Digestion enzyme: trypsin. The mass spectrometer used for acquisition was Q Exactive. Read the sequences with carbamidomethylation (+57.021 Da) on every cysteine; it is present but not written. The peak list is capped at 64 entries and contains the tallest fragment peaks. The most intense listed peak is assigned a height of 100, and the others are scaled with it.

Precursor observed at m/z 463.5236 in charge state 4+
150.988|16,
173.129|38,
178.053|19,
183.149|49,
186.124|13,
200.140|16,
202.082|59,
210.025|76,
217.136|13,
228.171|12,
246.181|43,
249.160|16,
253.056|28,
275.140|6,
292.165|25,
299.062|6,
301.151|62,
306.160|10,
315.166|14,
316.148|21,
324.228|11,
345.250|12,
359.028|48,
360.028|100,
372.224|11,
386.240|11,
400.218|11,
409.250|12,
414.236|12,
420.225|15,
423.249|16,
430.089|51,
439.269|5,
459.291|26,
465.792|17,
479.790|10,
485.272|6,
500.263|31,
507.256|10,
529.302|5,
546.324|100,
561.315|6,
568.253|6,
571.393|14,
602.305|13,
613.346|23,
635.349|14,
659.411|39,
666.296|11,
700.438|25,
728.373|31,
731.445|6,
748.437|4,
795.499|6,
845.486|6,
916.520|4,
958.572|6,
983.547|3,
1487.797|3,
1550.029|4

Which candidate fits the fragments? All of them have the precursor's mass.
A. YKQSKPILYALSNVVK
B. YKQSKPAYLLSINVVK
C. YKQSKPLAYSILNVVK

Best fit: A
Ion matches (b and y): 15 for A, 9 for B and 11 for C.

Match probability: 99%
Peak labels: y_3 2+ (173.129); y_2-H2O (228.171); y_2 (246.181); b_2-NH3 (275.140); b_2 (292.165); internal SNV (301.151); internal LSN (315.166); internal PIL (324.228); y_3 (345.250); internal SNVV (400.218); b_7-H2O 2+ (414.236); b_3 (420.225); b_7 2+ (423.249); y_4 (459.291); b_8 2+ (479.790); b_4 (507.256); y_5-NH3 (529.302); y_5 (546.324); b_9 2+ (561.315); b_5 (635.349); y_6 (659.411); b_7 (845.486); b_8 (958.572)